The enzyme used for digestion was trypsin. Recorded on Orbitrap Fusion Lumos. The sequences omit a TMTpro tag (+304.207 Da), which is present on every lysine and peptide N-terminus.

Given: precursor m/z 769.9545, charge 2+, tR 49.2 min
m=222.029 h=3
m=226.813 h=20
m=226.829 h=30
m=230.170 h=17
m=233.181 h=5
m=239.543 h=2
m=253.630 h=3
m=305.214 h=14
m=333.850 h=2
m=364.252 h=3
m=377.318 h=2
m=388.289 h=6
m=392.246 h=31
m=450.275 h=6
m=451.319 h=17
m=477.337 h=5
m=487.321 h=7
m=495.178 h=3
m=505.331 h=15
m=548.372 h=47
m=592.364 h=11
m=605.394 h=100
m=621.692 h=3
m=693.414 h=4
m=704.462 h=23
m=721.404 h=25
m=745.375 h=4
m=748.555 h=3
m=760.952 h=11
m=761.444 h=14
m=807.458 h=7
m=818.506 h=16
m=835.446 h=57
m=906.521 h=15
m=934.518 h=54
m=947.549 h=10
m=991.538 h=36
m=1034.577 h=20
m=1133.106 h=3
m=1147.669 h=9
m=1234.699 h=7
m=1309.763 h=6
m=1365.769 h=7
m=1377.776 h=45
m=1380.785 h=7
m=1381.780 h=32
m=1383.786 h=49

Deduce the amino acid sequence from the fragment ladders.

Precursor at m/z 769.9545 and 2+, hence neutral mass 1537.894 Da.

Stepping through the y ions from the C-terminus, beginning from water plus a proton (19.018):
y1 451.319: +432.301 = K(+304.21)
y2 548.372: +97.053 = P
y3 605.394: +57.022 = G
y4 704.462: +99.068 = V
y5 818.506: +114.044 = N
y6 947.549: +129.043 = E
y7 1034.577: +87.028 = S
y8 1147.669: +113.092 = L/I
End of the y ladder to MH+: 391.23 = S with the terminal +304.21

b fragments, read from the N-terminus, starting with one proton (1.007):
b1 392.246: +391.239 = S with the terminal +304.21
b2 505.331: +113.085 = L/I
b3 592.364: +87.033 = S
b4 721.404: +129.040 = E
b5 835.446: +114.042 = N
b6 934.518: +99.072 = V
b7 991.538: +57.020 = G
Subtracting water and the last b ion from MH+: 529.35 = tentatively K(+304.21) + P, order unknown

This spectrum was matched to SISENVGPK, which has a computed mass of 1537.896 Da. Note that the steps do not separate L from I.

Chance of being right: 99%
What each peak is: 451.319 [y1], 548.372 [y2], 605.394 [y3], 704.462 [y4], 818.506 [y5], 947.549 [y6], 1034.577 [y7], 1147.669 [y8], 392.246 [b1], 505.331 [b2], 592.364 [b3], 721.404 [b4], 835.446 [b5], 934.518 [b6], 991.538 [b7], 487.321 [b2-H2O], 364.252 [a1], 477.337 [a2], 693.414 [a4], 807.458 [a5], 906.521 [a6], 760.952 [precursor-H2O(2+)], 761.444 [precursor-NH3(2+)], 305.214 [whole tag]